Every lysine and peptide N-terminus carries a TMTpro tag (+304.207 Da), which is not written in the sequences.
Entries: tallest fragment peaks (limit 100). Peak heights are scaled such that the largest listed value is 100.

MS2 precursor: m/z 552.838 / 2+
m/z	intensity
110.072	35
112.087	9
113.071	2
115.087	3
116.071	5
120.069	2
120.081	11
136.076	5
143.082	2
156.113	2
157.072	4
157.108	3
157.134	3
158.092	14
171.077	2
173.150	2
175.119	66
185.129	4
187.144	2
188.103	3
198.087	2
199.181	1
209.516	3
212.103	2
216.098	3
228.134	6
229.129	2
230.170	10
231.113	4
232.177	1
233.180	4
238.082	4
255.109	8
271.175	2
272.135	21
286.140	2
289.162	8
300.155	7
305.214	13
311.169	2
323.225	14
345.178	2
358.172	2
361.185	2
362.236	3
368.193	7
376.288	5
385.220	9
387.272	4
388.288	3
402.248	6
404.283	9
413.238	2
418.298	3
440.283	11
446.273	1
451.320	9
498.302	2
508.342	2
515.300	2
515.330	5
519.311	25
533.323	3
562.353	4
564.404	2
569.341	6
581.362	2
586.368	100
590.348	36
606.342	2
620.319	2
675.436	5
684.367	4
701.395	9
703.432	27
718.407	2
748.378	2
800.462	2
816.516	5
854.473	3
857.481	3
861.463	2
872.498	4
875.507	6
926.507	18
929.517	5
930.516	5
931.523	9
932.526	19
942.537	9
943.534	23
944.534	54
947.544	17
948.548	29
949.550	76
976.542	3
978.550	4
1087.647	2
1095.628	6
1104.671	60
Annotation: 175.119: y1 +R; 289.162: y2 +N; 402.248: y3 +L; 515.330: y4 +I; 586.368: y5 +A; 701.395: y6 +D; 404.283: b1 +V; 519.311: b2 +D; 590.348: b3 +A; 703.432: b4 +I; 816.516: b5 +L; 157.108: y1-H2O; 158.092: y1-NH3; 272.135: y2-NH3; 385.220: y3-NH3; 498.302: y4-NH3; 569.341: y5-NH3; 684.367: y6-NH3; 376.288: a1; 562.353: a3; 675.436: a4; 1104.671: p; 300.155: int(DAI); 413.238: int(DAIL); 112.087: R-NH3 immonium; 305.214: cleaved tag
Match: VDAILNR 0.98
PTMs: only the fixed ones
Chemical formula: C42[13C]7H86N12[15N]2O14
Calculated mass: 1103.6623 Da
Protein match: Collagen alpha-3(VI) chain (COL6A3, P12111)
Species: Homo sapiens
Precursor neutral mass: 1103.661 Da
Residues the ladder does not order: none

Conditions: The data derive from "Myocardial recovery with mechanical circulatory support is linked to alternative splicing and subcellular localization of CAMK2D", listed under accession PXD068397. The sample comes from Homo sapiens. Proteins were proteolysed with trypsin. The experiment used Q Exactive HF-X as its mass spectrometer. The peak lists were processed by MaxQuant, which moves fragments of known charge to their 1+ m/z.